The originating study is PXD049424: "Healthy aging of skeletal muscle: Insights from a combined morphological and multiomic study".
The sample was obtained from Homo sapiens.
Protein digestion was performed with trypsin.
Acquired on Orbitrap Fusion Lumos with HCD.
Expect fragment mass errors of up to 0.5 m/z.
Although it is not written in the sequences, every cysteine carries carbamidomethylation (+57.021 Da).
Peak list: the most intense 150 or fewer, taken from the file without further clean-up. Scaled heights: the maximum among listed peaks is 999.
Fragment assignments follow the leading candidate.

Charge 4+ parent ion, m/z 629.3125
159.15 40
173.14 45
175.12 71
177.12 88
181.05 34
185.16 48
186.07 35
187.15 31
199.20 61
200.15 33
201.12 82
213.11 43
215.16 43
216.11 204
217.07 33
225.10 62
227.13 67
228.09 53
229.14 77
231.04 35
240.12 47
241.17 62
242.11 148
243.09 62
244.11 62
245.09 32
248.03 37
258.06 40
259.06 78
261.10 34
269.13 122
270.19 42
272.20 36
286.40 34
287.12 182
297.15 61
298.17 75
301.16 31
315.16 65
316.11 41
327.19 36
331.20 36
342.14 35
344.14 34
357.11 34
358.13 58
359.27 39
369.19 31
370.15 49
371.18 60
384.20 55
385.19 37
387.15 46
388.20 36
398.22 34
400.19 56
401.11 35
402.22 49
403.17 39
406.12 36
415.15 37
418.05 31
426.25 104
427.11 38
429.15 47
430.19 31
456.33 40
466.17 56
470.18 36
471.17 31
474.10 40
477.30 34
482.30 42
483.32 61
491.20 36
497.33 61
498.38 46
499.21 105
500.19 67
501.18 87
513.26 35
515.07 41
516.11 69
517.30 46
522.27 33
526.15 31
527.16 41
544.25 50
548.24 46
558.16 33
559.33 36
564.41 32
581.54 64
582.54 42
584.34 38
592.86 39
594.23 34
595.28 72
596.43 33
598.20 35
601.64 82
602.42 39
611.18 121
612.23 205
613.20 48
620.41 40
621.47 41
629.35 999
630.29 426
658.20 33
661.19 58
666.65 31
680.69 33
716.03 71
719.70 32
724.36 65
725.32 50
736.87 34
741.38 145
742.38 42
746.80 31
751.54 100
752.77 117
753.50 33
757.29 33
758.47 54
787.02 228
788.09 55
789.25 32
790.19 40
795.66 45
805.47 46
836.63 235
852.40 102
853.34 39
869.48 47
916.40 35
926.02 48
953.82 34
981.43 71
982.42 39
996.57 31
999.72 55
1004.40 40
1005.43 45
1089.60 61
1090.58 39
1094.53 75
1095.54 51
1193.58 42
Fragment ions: y1 at 175.12, y3 at 466.17, y4 at 595.28, y4(2+) at 298.17, y5 at 724.36, y6 at 852.40, y7 at 981.43, y8 at 1094.53, y9 at 1193.58, y14(2+) at 926.02, y15(2+) at 999.72, y16(3+) at 716.03, b2 at 242.11, b3 at 370.15, b4-H2O at 499.21, a3 at 342.14, y4+i at 596.43, y6+i at 853.34, y7+i at 982.42, y8+i at 1095.54
ID: LQQFFNQHMFVLEQEEYKR, 0.99
Mods: none
Calculated monoisotopic mass: 2513.2162 Da
Mass error: +1.9 ppm
Explained intensity: 13%
Source protein: Myosin-7B (MYH7B, A7E2Y1)
Location: 530-548
Organism: Homo sapiens
Order not shown by the fragments: L1-Q2, N6-F10, Y17-K18